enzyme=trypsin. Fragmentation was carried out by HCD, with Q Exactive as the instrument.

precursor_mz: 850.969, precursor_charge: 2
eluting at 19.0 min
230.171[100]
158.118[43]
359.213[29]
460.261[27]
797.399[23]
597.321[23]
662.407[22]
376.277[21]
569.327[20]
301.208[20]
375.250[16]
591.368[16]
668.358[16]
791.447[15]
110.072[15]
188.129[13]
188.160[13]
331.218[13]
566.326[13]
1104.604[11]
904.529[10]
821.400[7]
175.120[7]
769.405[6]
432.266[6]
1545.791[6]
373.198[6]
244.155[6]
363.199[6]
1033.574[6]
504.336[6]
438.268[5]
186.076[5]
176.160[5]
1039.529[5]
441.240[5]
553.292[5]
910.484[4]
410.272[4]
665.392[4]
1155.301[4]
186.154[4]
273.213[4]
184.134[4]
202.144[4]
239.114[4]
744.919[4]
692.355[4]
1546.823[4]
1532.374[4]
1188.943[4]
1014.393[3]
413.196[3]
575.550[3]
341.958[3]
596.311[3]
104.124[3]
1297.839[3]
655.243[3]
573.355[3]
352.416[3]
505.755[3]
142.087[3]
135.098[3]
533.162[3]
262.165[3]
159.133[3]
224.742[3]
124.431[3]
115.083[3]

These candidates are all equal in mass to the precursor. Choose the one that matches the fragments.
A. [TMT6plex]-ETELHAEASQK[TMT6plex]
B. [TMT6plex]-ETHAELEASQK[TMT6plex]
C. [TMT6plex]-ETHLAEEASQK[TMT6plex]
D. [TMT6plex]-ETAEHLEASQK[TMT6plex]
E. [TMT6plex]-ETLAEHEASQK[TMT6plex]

[TMT6plex]-ETHAELEASQK[TMT6plex], choice B. Compare the matched b and y ions: 9 for A, 15 for B, 11 for C, 11 for D and 10 for E.

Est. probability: 0.99
Peak annotations: cleaved tag (230.171); b1 (359.213); b2 (460.261); b5 (797.399); b3 (597.321); y4 (662.407); y1 (376.277); a3 (569.327); y3 (591.368); b4 (668.358); y5 (791.447); immonium H (110.072); a1 (331.218); y8 (1104.604); y6 (904.529); a5 (769.405); a2 (432.266); y7 (1033.574); y2 (504.336); b7 (1039.529); b6 (910.484); int. TH (239.114); y3-18 (573.355)